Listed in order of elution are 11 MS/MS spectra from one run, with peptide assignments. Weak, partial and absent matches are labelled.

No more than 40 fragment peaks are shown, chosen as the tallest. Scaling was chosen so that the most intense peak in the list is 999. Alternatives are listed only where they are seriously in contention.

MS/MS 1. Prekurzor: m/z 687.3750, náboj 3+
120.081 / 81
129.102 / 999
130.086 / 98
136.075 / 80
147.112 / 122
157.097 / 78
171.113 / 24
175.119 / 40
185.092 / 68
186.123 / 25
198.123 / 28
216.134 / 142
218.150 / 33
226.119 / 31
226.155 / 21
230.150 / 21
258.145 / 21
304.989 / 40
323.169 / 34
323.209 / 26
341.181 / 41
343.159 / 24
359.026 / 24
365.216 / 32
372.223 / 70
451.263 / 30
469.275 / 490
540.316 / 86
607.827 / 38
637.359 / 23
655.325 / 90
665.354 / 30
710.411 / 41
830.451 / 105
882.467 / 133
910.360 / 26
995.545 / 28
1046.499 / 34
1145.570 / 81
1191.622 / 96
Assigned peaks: y_1 +K at 147.11, y_3 +PQ at 372.22, y_4 +P at 469.28, y_5 +A at 540.32, y_7 +GI at 710.41, y_9 +GD at 882.47, y_10 +L at 995.55, y_16^2 at 830.45, b_2 +SK at 216.13, b_3^2 +P at 157.10, y_1-H2O at 129.10, y_1-NH3 at 130.09, y_2-NH3 at 258.15, y_4-H2O at 451.26, b_2-H2O at 198.12, int LG at 171.11, int PS at 185.09, int PQ at 226.12, int KP at 226.16, int PPQ at 323.17, int PPK at 323.21, int PKD at 341.18, int DQV at 343.16
Assignment: SKPSPPKDQVLGDGIAPPQK as its M+1 isotope
P(correct): 0.99
Calculated mass: 2058.1110 Da | Share of listed intensity explained: 77% | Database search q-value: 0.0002

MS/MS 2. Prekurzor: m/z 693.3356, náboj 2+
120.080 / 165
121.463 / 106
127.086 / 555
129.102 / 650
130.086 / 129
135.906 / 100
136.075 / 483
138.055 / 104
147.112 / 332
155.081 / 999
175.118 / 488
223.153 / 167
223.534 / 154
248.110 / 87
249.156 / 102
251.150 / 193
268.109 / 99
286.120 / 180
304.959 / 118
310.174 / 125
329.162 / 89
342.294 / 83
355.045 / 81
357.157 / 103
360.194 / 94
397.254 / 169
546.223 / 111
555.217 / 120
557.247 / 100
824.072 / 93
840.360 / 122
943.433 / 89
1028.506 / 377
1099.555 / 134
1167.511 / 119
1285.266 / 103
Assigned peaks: y_1 +K at 147.11, y_3 +HI at 397.25, y_9 at 1028.51, y_10 +A at 1099.56, b_2 +GP at 155.08, b_3 +M at 286.12, b_4 +A at 357.16, y_1-H2O at 129.10, y_1-NH3 at 130.09, b_3-H2O at 268.11, a_2 at 127.09, a_4 at 329.16, int HI-CO at 223.15, int HI at 251.15
Assignment: GPMAGTASWEHIK as its M+1 isotope
P(correct): 0.90
Calculated mass: 1383.6605 Da | Share of listed intensity explained: 57% | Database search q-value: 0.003

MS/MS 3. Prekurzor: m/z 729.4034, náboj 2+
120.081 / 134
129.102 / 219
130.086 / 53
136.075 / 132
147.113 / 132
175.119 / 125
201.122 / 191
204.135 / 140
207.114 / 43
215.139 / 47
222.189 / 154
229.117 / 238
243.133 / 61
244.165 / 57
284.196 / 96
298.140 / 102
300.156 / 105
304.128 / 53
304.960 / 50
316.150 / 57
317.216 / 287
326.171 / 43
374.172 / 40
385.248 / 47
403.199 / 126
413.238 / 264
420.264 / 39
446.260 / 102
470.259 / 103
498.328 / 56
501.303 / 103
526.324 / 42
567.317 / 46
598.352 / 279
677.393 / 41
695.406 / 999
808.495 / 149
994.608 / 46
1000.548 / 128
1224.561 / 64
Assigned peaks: y_1 +K at 147.11, y_4 +PKE at 501.30, y_5 +P at 598.35, y_6 +P at 695.41, y_7 +I at 808.50, y_9 +SV at 994.61, b_2 +VE at 229.12, b_3 +S at 316.15, y_1-H2O at 129.10, y_1-NH3 at 130.09, y_6-H2O at 677.39, b_3-H2O at 298.14, a_2 at 201.12, int PPPK at 420.26, immonium F at 120.08
Assignment: VESFSVIPPPKEK as its M+1 isotope
P(correct): 0.99
Calculated mass: 1455.7973 Da | Share of listed intensity explained: 54% | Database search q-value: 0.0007

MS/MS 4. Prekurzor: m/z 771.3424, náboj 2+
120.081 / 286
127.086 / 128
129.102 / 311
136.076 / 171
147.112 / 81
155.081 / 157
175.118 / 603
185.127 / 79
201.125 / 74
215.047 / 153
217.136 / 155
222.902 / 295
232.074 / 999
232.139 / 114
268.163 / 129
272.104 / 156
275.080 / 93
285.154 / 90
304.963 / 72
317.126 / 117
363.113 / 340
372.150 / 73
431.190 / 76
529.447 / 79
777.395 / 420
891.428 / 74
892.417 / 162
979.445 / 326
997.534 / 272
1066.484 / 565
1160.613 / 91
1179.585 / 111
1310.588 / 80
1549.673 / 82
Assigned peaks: y_1 +R at 175.12, y_2 +G at 232.14, y_7 at 777.40, y_8 +N(deam) at 892.42, y_9 +S at 979.45, y_10 +S at 1066.48, y_11 +L at 1179.59, y_12 +M at 1310.59, b_2 +AC(cam) at 232.07, b_3 +M at 363.11, immonium F at 120.08
Assignment: AC(cam)MLSSN(deam)GFQNVGR
P(correct): 0.99
Calculated mass: 1540.6762 Da | Mass error: -3.9 ppm | Share of listed intensity explained: 57% | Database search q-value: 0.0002

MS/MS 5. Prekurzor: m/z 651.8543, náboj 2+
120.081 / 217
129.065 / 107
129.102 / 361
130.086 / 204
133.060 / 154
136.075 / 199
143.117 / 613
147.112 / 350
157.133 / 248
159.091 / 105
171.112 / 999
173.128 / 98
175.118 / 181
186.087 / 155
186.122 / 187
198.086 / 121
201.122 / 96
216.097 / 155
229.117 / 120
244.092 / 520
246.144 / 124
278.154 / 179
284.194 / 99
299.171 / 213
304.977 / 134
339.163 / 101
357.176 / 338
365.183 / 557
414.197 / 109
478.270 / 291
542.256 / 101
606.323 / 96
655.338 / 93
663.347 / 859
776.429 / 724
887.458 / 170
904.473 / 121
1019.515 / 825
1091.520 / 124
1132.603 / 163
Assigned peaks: y_1 +K at 147.11, y_2 +M at 278.15, y_3 +S at 365.18, y_4 +I at 478.27, y_5 +Q at 606.32, y_6 +G at 663.35, y_7 +I at 776.43, y_9 +N(deam)Q at 1019.52, y_10 +L at 1132.60, b_2 +VA at 171.11, b_3 +L at 284.19, y_1-H2O at 129.10, y_1-NH3 at 130.09, y_8-NH3 at 887.46, a_2 at 143.12, int IS-CO at 173.13, int GQ at 186.09, int IS at 201.12, int N(deam)Q-CO at 216.10, int LN(deam) at 229.12, int N(deam)Q at 244.09, int QIG at 299.17, int LN(deam)Q at 357.18, int N(deam)QIG at 414.20
Assignment: VALN(deam)QIGQISMK
P(correct): 0.99
Calculated mass: 1301.7013 Da | Mass error: -5.6 ppm | Share of listed intensity explained: 78% | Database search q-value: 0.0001

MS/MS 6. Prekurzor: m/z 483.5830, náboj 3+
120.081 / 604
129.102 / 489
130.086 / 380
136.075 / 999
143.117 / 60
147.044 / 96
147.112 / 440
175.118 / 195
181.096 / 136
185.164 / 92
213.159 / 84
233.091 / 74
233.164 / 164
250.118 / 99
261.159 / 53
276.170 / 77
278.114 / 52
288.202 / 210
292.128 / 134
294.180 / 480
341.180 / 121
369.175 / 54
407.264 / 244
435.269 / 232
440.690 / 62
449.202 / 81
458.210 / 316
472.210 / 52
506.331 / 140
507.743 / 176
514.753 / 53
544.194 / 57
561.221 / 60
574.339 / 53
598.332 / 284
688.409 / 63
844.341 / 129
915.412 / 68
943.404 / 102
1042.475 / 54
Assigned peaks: y_1 +K at 147.11, y_2 +F at 294.18, y_3 +L at 407.26, y_4 +V at 506.33, b_2 +YQ at 292.13, b_4 +LD(al) at 544.19, b_7 +KDG at 844.34, b_8 +V at 943.40, b_8^2 at 472.21, b_9 +V at 1042.48, y_1-H2O at 129.10, y_1-NH3 at 130.09, y_2-H2O at 276.17, a_8 at 915.41, int VL-CO at 185.16, int VL at 213.16, int LF-CO at 233.16, int LF at 261.16, immonium F at 120.08, immonium Y at 136.08
Assignment: YQLDKDGVVLFK plus an aluminium ion in place of three protons (+23.958 Da), site not determined
P(correct): 0.90

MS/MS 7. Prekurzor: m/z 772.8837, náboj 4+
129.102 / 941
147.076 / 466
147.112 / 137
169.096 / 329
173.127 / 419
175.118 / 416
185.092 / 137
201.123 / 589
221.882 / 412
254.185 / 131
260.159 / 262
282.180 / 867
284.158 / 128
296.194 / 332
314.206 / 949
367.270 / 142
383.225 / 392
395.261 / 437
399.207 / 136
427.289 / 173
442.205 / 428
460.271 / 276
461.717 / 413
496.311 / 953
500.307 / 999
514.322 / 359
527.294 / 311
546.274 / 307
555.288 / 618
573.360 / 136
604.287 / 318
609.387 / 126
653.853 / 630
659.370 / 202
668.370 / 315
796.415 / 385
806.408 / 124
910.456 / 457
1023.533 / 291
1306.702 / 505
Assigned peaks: y_1 +R at 175.12, y_3 +SH at 399.21, y_4 +F at 546.27, y_5 +L at 659.37, y_6 +H at 796.42, y_7 +N at 910.46, y_8 +I at 1023.53, y_11 +PSV at 1306.70, y_11^2 at 653.85, b_8^2 at 461.72, b_11^2 +LGD at 604.29, b_3-NH3 at 296.19, int PSV at 284.16
Assignment: KIAQNDHDLGDTSTVADPSVINHLFSHR as its M+1 isotope
P(correct): 0.90
Calculated mass: 3086.5170 Da | Share of listed intensity explained: 28% | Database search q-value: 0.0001

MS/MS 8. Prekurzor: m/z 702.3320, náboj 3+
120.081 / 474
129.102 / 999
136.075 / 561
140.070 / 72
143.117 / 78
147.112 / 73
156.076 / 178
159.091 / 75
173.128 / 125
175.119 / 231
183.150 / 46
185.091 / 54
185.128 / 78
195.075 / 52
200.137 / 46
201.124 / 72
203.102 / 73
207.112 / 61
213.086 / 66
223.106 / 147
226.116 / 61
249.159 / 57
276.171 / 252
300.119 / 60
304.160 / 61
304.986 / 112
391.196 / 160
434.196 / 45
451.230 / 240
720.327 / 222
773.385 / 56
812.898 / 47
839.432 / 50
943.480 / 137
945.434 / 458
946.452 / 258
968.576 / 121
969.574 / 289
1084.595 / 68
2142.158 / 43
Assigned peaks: y_1 +R at 175.12, y_2 +E at 304.16, y_3 +F at 451.23, y_3^2 at 226.12, y_6 +PGN(deam) at 720.33, y_8 +PQ at 945.43, y_14^2 at 812.90, y_3-NH3 at 434.20, b_2-H2O at 213.09, b_3-H2O at 300.12, a_2 at 203.10, int LS-CO at 173.13, int LS at 201.12, int FK at 276.17, immonium F at 120.08, immonium Y at 136.08
Assignment: ETSYGLSFFKPQPGN(deam)FER
P(correct): 0.90
Calculated mass: 2103.9902 Da | Mass error: -7.6 ppm | Share of listed intensity explained: 48% | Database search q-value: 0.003

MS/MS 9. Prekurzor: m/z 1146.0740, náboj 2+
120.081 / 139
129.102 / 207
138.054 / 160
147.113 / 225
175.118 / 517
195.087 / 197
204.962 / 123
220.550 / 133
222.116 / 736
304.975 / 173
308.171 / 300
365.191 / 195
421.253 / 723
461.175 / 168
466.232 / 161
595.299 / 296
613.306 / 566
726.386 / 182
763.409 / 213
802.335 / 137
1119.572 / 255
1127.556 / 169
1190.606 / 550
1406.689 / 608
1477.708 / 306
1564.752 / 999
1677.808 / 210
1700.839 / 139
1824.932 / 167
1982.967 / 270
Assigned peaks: y_1 +R at 175.12, y_3 +FV at 421.25, y_6 +QVD at 763.41, y_10 at 1119.57, y_11 +A at 1190.61, y_13 +SE at 1406.69, y_14 +A at 1477.71, y_15 +S at 1564.75, y_19 at 1982.97, b_3 +IGH at 308.17, b_4 +G at 365.19, b_5 +T at 466.23, b_6 +F at 613.31, b_7 +L at 726.39, b_6-H2O at 595.30, int GH at 195.09, immonium F at 120.08
Assignment: IGHGTFLSASEAGALDQVDFVR as its M+1 isotope
P(correct): 0.99
Calculated mass: 2289.1390 Da | Share of listed intensity explained: 70% | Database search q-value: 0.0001

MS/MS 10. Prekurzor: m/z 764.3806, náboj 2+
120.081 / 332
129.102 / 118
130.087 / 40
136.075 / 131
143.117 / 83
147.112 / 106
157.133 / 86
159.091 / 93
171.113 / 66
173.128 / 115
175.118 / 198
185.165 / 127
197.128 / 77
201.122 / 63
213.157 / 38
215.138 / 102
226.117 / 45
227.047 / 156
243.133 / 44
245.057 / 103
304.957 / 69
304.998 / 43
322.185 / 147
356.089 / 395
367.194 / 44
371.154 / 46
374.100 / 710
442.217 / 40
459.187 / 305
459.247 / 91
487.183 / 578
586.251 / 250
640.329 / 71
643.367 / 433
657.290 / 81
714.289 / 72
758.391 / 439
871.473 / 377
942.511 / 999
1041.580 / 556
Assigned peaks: y_1 +R at 175.12, y_2 +F at 322.19, y_3 +H at 459.25, y_5 +AL at 643.37, y_6 +D at 758.39, y_7 +I at 871.47, y_8 +A at 942.51, y_9 +V at 1041.58, b_2 +C(pyrocam)T at 245.06, b_3 +E at 374.10, b_4 +I at 487.18, b_5 +V at 586.25, b_6 +A at 657.29, y_3-NH3 at 442.22, b_2-H2O at 227.05, b_3-H2O at 356.09, a_4 at 459.19, int VA-CO at 143.12, int VA at 171.11, int IV-CO at 185.17, int IV at 213.16, int EI-CO at 215.14, int EI at 243.13, immonium F at 120.08
Assignment: C(pyrocam)TEIVAIDALHFR
P(correct): 0.75

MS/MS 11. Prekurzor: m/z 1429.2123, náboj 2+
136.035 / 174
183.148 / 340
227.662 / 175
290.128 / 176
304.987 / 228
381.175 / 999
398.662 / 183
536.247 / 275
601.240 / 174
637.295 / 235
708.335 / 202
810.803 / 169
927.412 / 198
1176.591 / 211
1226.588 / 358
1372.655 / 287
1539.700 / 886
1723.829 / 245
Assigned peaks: y_4 at 536.25, y_7 +IYD at 927.41, y_9 +WL at 1226.59, y_12 +PTD at 1539.70, y_14 +AL at 1723.83, a_2 at 183.15, int PPAN(deam) at 381.18
Assignment: IPPAN(deam)GQAAAIQALPTDWLIYDEMTR as its M+1 isotope
P(correct): 0.50

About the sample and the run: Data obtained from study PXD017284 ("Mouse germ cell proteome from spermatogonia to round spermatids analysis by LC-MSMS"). Sample from Mus musculus. Sample details: material: male germ cells; fraction: fraction 3. enzyme=trypsin. Data were collected with HCD fragmentation on Q Exactive HF.